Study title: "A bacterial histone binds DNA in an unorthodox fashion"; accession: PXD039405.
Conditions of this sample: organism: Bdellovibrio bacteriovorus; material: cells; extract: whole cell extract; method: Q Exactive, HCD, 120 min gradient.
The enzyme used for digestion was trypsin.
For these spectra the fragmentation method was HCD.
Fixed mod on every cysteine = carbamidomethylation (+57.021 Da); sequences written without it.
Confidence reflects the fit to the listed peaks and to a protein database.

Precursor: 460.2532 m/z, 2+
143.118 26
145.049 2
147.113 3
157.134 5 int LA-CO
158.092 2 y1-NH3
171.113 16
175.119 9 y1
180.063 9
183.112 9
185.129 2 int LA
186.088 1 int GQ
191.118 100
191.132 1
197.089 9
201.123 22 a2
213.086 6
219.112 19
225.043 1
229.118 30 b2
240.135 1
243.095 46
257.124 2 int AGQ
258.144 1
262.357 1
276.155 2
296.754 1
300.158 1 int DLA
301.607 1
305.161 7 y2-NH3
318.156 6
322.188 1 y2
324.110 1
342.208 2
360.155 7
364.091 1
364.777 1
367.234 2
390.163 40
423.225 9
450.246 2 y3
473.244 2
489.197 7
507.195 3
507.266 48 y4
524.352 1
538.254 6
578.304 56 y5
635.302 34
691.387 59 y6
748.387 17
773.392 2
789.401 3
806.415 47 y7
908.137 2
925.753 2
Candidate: IDLAGQFR
Estimated confidence: 99%
Molecular formula: C41H66N12O12
Error: -0.5 ppm
Neutral mass: 918.492 Da
Order not shown by the fragments: none